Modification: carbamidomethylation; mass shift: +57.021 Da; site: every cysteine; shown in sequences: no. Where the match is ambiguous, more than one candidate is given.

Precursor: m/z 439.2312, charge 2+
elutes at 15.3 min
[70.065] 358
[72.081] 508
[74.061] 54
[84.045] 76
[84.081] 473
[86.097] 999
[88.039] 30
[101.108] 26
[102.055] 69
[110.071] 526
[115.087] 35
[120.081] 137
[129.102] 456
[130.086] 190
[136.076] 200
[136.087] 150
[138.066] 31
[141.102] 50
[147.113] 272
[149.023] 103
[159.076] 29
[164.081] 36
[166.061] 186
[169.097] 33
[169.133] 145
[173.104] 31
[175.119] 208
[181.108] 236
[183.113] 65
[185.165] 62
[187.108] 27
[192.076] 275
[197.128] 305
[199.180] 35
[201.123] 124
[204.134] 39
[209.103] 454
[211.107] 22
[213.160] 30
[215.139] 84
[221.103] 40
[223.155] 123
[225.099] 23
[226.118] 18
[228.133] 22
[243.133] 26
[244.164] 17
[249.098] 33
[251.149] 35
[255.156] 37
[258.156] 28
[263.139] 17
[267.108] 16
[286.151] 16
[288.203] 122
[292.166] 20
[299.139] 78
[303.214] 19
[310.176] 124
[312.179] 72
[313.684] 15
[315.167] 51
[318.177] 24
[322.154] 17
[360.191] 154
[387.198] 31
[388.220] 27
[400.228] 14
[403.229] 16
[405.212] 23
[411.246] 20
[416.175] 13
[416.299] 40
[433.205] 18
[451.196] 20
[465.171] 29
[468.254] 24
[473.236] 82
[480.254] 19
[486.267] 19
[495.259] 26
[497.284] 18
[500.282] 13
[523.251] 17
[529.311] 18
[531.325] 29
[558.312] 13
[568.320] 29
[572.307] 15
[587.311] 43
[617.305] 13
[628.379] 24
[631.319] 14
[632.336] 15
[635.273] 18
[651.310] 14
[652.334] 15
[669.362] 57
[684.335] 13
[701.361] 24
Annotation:
| m/z | ion |
|---|---|
| 147.113 | y1 |
| 310.176 | y2 |
| 473.236 | y3 |
| 572.307 | y4 |
| 669.362 | y5 |
| 209.103 | b2 |
| 129.102 | y1-18 |
| 130.086 | y1-17 |
| 292.166 | y2-18 |
| 652.334 | y5-17 |
| 181.108 | a2 |
| 360.191 | internal PVY |
| 523.251 | internal PVYY |
| 70.065 | P immonium |
| 72.081 | V immonium |
| 84.081 | K-17 immonium |
| 101.108 | K immonium |
| 110.071 | H immonium |
| 136.076 | Y immonium |
Candidate: AHPVYYK, probability 98%
PTMs: none
Mass error: -1.8 ppm
Matched intensity: 46%
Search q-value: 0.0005
From protein: Mitochondrial intermembrane space import and assembly protein 40 (G4VA94)
Location: 103-109

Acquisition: The sample material stems from Schistosoma mansoni. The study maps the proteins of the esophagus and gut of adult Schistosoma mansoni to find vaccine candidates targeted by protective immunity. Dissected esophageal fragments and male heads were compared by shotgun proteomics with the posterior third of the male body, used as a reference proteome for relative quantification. Sample conditions: material: male head; time: adult, 45 days after mouse infection; sex: male. Proteolytic enzyme: trypsin.